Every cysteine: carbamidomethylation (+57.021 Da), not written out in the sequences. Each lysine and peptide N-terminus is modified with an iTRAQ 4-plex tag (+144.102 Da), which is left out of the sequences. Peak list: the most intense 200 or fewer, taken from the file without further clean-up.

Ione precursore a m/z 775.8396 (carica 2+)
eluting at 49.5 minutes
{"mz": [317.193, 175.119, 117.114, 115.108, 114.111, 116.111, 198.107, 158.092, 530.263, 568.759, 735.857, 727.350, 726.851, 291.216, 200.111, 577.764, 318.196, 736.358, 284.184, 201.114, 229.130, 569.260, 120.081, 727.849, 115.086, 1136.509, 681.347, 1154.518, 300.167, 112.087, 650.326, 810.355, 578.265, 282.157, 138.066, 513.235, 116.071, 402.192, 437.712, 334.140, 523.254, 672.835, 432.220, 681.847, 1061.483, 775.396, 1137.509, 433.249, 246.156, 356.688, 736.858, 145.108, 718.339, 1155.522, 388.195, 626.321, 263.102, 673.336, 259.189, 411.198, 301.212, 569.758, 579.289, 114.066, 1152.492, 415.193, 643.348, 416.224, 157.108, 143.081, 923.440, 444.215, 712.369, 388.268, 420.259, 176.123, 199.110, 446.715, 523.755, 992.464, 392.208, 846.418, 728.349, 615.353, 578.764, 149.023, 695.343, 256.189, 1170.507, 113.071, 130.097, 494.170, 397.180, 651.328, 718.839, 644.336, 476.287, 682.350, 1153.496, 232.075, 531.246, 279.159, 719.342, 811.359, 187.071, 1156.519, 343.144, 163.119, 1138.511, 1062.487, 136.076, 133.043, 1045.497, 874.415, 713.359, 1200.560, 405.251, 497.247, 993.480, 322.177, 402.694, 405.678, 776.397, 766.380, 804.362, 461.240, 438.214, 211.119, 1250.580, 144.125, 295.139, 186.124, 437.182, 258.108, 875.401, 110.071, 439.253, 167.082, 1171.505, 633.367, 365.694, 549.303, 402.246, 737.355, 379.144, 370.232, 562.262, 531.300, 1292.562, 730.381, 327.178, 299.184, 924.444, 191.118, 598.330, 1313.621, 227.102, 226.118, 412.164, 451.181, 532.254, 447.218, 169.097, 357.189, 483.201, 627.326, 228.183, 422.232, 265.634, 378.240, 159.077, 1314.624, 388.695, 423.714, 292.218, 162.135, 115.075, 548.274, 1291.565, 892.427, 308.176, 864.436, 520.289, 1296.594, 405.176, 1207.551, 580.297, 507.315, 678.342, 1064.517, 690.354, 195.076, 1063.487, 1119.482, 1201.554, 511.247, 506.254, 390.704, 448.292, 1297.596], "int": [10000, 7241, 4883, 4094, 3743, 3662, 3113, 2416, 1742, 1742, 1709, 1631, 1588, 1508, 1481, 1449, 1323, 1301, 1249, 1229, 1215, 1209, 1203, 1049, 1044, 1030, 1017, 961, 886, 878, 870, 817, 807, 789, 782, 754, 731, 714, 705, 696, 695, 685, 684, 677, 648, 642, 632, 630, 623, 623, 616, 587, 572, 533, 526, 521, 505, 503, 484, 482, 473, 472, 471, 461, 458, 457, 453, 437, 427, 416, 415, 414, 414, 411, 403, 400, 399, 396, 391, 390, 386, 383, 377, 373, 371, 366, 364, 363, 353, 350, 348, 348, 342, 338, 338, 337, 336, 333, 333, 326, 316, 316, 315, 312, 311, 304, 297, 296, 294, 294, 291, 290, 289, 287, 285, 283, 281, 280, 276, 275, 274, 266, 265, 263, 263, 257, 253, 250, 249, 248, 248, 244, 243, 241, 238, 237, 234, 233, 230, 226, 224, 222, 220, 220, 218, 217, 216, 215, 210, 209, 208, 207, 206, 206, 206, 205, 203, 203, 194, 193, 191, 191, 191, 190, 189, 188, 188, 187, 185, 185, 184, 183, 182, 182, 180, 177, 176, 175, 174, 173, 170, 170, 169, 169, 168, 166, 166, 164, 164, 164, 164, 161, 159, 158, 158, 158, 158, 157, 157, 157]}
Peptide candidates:
- RCS[Phospho]LCAFDAAR 99%
Modified residues: phosphorylation on S3
Formula: C57[13C]3H100N20[15N]O21PS2
Theoretical neutral mass: 1549.6653 Da
Error: -0.4 ppm
Share of listed intensity explained: 58%
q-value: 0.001
From protein: Keratinocyte-associated protein 3 (KRTCAP3, Q53RY4)
Precursor neutral mass: 1549.665 Da
Order not shown by the fragments: none
Matched peaks: 175.12 -> y1; 246.16 -> y2; 317.19 -> y3; 432.22 -> y4; 579.29 -> y5; 650.33 -> y6; 810.36 -> y7; 405.68 -> y7²⁺; 923.44 -> y8; 301.21 -> b1; 461.24 -> b2; 451.18 -> b5²⁺; 157.11 -> y1-H2O; 158.09 -> y1-NH3; 229.13 -> y2-NH3; 299.18 -> y3-H2O; 300.17 -> y3-NH3; 415.19 -> y4-NH3; 562.26 -> y5-NH3; 992.46 -> y9-H3PO4; 1152.49 -> y10-H3PO4; 444.22 -> b2-NH3; 530.26 -> b3-H3PO4; 643.35 -> b4-H3PO4; 402.19 -> b5-H3PO4²⁺; 874.42 -> b6-H3PO4; 437.71 -> b6-H3PO4²⁺; 511.25 -> b7-H3PO4²⁺; 1136.51 -> b8-H3PO4; 568.76 -> b8-H3PO4²⁺; 1207.55 -> b9-H3PO4; 433.25 -> a2; 726.85 -> p-H3PO4²⁺; 115.09 -> int(AA-CO); 143.08 -> int(AA); 159.08 -> int(DA-CO); 187.07 -> int(DA); 232.08 -> int(CA); 258.11 -> int(DAA); 263.10 -> int(FD); 334.14 -> int(AFD); 379.14 -> int(CAF); 405.18 -> int(AFDA); 494.17 -> int(CAFD); 112.09 -> imm. R-NH3; 120.08 -> imm. F; 133.04 -> imm. C(cam); 145.11 -> cleaved tag; 114.11 -> reporter; 115.11 -> reporter; 116.11 -> reporter; 117.11 -> reporter; 176.12 -> y1 13C; 318.20 -> y3 13C; 402.69 -> b5-H3PO4²⁺ 13C; 438.21 -> b6-H3PO4²⁺ 13C; 569.26 -> b8-H3PO4²⁺ 13C; 569.76 -> b8-H3PO4²⁺ 13C2; 580.30 -> y5 13C; 651.33 -> y6 13C; 727.35 -> p-H3PO4²⁺ 13C; 727.85 -> p-H3PO4²⁺ 13C2; 728.35 -> p-H3PO4²⁺ 13C3; 811.36 -> y7 13C; 924.44 -> y8 13C; 993.48 -> y9-H3PO4 13C; 1137.51 -> b8-H3PO4 13C; 1138.51 -> b8-H3PO4 13C2; 1153.50 -> y10-H3PO4 13C

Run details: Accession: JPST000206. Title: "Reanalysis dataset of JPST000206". Origin (species): Homo sapiens. Sample details: strain: HCT116; material: cells; extract: IMAC phosphopeptide enrichment; itraq mix: metastatic clone (116, 117) and non-metastatic parent clone (114, 115). Digestion: trypsin. MS/MS acquired on LTQ Orbitrap Velos.